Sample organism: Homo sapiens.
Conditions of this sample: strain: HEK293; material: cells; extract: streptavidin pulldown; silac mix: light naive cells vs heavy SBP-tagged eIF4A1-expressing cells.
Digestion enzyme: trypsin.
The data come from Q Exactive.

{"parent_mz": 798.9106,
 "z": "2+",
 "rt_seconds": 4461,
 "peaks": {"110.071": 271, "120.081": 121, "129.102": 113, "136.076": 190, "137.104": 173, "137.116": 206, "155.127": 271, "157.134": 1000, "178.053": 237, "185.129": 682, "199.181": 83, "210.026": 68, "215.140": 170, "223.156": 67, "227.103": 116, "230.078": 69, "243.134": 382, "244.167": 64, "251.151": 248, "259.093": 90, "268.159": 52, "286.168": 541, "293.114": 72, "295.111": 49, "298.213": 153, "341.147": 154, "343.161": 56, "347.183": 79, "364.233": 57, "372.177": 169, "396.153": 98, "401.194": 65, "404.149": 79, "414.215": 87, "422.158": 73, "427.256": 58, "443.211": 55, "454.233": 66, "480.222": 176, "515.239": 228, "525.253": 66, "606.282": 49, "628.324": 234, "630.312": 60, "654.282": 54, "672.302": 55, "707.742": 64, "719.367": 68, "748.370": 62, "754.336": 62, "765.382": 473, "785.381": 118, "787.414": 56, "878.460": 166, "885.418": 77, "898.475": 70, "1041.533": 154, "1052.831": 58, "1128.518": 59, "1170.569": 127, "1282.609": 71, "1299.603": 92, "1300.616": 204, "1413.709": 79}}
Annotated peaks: a2+ at 157.13 | b2+ at 185.13 | y2+ at 286.17 | y6+ at 765.38 | internal IE at 243.13 | imm H at 110.07 | y1+ at 155.13 | internal LH at 251.15 | y5+ at 628.32 | y4+ at 515.24 | y1-H2O+ at 137.12 | imm Y at 136.08 | internal HLND at 480.22 | internal IE-CO at 215.14 | internal IEE at 372.18 | y7+ at 878.46 | y8+ at 1041.53 | b3+ at 298.21 | y9+ at 1170.57 | y10+ at 1299.60 | internal EE at 259.09 | internal YLH at 414.22 | internal EEY-H2O at 404.15 | internal EEY at 422.16 | internal EY at 293.11 | internal ND at 230.08 | b6+ at 719.37 | internal LH-CO at 223.16 | y3+ at 401.19 | b4+ at 427.26 | internal LHL at 364.23 | internal LND at 343.16 | y2-H2O+ at 268.16
Proposed peptide: AIIEEYLHLNDMK[Label:13C(6)15N(2)], probability 0.99
PTMs: a heavy SILAC label on K13
Calculated mass: 1595.8109 Da
Precursor error: -2.6 ppm
Matched intensity: 71%
Cleavages seen: 11 of 12
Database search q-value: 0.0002
Protein: Eukaryotic translation initiation factor 4 gamma 1 (EIF4G1, Q04637)
Order taken from the database: A1-I2